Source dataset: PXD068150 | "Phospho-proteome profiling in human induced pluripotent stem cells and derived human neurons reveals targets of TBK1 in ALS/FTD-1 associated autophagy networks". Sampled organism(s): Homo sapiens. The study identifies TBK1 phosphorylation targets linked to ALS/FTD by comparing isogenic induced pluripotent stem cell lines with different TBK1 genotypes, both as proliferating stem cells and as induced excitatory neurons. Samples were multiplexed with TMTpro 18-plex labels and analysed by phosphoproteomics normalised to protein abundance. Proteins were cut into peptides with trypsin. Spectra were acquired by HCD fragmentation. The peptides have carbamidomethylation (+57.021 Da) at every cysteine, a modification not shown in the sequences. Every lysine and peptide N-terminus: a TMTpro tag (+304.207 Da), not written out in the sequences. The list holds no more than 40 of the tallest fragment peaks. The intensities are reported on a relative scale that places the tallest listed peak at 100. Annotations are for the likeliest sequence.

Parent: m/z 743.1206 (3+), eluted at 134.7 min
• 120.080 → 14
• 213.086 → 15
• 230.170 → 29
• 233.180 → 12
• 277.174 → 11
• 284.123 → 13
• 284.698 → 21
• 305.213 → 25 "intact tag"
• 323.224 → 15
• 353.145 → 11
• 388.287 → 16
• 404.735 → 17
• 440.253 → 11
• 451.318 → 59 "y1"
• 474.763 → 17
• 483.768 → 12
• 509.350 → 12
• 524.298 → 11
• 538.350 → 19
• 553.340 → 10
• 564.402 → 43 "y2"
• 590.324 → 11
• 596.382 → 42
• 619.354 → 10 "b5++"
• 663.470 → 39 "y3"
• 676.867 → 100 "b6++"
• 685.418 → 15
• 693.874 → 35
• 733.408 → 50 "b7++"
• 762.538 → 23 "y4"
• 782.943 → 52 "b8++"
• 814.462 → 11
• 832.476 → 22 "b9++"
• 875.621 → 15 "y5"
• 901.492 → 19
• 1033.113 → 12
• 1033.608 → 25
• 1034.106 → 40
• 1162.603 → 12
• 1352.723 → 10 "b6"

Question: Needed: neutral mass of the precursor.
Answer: By the relation M = (m/z − 1.00728) × 3, M is 2226.340 Da.

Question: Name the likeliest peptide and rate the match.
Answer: NKEQEDIVVLK
Chance of being right: 0.99
Other contenders: none close

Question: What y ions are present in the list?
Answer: y1, y2, y3, y4 and y5.

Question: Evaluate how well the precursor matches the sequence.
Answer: Against the calculated m/z of 743.1208, the error is -0.2 ppm.

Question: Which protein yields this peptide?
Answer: Intersectin-1 (ITSN1, Q15811), residues 462 to 472.

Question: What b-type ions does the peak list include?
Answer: b5, b6, b7, b8 and b9.